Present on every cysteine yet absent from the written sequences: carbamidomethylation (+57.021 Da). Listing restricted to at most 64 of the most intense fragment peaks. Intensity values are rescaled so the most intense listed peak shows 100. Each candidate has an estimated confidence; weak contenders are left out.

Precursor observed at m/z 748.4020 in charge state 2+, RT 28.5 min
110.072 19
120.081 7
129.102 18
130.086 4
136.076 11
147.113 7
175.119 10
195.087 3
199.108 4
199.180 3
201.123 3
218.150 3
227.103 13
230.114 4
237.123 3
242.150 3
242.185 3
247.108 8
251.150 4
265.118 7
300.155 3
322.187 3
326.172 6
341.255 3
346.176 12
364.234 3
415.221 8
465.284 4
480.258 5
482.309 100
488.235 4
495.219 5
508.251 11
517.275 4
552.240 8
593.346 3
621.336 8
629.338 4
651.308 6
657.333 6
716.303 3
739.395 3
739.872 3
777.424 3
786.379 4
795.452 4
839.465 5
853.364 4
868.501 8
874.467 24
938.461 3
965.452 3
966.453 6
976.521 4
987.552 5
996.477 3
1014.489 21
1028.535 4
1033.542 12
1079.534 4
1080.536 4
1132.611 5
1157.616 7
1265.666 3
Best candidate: YTVVGHELDPPIR
Confidence: almost certain
Other possibilities: none in contention
Formula: C68H106N18O20 | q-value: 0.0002 | Observed mass: 1494.789 Da | Order taken from the database: Y1-T2, L8-D9, P10-I12
Annotated peaks: y1+ = 175.119; y4+ = 482.309; y7+ = 839.465; y8+ = 976.521; y9+ = 1033.542; y9++ = 517.275; y10+ = 1132.611; b2+ = 265.118; b6+ = 657.333; b7+ = 786.379; b9+ = 1014.489; y4-NH3+ = 465.284; b2-H2O+ = 247.108; b3-H2O+ = 346.176; b9-H2O+ = 996.477; a2+ = 237.123; a6+ = 629.338; precursor-H2O++ = 739.395; int GH = 195.087; int TV = 201.123; int LDP = 326.172; int HELD = 495.219; H immonium = 110.072; Y immonium = 136.076

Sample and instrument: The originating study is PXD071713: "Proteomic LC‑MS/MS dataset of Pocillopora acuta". Organism of origin: Pocillopora acuta. The study asks which coral proteins change at the onset of metamorphosis, from swimming planula to the metamorphosis-committed settler (stage 4). Pools of larvae from distinct brooding Pocillopora acuta parent colonies were sampled at both stages to consider maternal carry-over effects. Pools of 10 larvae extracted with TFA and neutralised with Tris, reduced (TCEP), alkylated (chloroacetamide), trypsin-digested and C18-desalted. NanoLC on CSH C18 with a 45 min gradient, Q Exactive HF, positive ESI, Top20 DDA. Sample details: material: whole larvae (pool of 10); time: stage 4 settler. Proteolytic enzyme: trypsin. Instrument: Q Exactive HF, HCD.